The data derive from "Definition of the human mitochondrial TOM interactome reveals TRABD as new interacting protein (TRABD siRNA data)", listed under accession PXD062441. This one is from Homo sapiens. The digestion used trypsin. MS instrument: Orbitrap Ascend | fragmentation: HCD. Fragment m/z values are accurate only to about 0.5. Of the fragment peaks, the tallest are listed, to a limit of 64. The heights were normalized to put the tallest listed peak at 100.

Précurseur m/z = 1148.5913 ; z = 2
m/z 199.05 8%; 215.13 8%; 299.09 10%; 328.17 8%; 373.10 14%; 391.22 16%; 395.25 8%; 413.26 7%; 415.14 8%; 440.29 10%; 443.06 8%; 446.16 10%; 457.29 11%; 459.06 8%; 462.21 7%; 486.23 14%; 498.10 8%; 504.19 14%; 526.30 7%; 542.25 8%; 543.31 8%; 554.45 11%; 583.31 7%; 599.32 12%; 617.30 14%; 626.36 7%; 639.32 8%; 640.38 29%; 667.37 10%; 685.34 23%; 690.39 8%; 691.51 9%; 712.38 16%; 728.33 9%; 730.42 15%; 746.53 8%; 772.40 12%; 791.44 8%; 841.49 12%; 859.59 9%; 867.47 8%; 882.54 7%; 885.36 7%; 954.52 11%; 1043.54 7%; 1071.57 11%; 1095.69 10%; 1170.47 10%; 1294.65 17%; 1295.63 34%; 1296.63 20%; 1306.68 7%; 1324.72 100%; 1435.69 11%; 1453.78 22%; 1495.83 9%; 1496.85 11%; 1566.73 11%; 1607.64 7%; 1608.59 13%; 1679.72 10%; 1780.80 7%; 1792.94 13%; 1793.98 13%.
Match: LLC[+57.0215]ETLLEPGC[+57.0215]QLESLWVK[+8.0142] [high, 99%]
PTMs: carbamidomethylation on C3, carbamidomethylation on C11 and a heavy SILAC label on K19
Elemental formula: C96[13C]6H166N22[15N]2O31S2
Calculated mass: 2295.1734 Da
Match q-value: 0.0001
Source protein: Ribonuclease inhibitor (RNH1, P13489)
Precursor neutral mass: 2295.168 Da
Annotation: y3 (440.29), y5 (640.38), y7 (882.54), y11 (1324.72), y12 (1453.78), y13 (1566.73), b5 (617.30), b6 (730.42), y11-H2O (1306.68), y12-H2O (1435.69), b5-H2O (599.32), b6-H2O (712.38), b8-H2O (954.52), a2 (199.05)